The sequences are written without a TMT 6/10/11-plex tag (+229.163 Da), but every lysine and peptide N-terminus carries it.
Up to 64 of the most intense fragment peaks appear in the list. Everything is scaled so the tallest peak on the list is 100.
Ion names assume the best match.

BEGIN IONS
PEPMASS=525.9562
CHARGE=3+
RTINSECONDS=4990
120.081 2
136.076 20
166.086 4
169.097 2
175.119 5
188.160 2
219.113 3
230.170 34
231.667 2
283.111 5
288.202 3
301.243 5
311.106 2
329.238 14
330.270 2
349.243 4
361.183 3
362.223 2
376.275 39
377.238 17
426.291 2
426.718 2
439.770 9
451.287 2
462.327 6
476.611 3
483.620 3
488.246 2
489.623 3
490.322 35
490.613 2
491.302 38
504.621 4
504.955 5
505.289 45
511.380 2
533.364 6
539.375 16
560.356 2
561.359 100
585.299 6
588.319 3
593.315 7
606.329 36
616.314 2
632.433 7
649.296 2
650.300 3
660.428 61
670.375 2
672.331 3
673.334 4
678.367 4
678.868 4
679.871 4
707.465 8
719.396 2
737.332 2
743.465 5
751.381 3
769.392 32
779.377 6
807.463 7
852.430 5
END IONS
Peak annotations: 376.275 y1 | 491.302 y2 | 606.329 y3 | 769.392 y4 | 377.238 b1 | 490.322 b2 | 561.359 b3 | 660.428 b4 | 807.463 b5 | 588.319 y3-H2O | 751.381 y4-H2O | 852.430 y5-CH4SO | 743.465 b5-CH4SO | 349.243 a1 | 462.327 a2 | 533.364 a3 | 632.433 a4 | 504.621 precursor-CH4SO+++ | 283.111 M(+15.99)Y-CO internal | 311.106 M(+15.99)Y internal | 120.081 immonium F | 136.076 immonium Y | 230.170 intact tag | 504.955 precursor-CH4SO+++ isotope
Candidate: FIAVM(+15.99)YDDK
Match probability: 99%
PTMs: oxidation on M5
Precursor mass error: +3.0 ppm
Matched intensity: 71%
Cleavages seen: 8 of 8
Taxon: Drosophila melanogaster

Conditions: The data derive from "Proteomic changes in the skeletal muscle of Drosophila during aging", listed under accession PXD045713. The analysed material came from Drosophila melanogaster. The sample: run type: fraction series; strain: w1118; material: thorax (skeletal muscle), male; mixed conditions: age 1 week and 8 weeks; fraction: 7. Peptides were produced with trypsin as the protease. Acquisition: HCD on Orbitrap Fusion.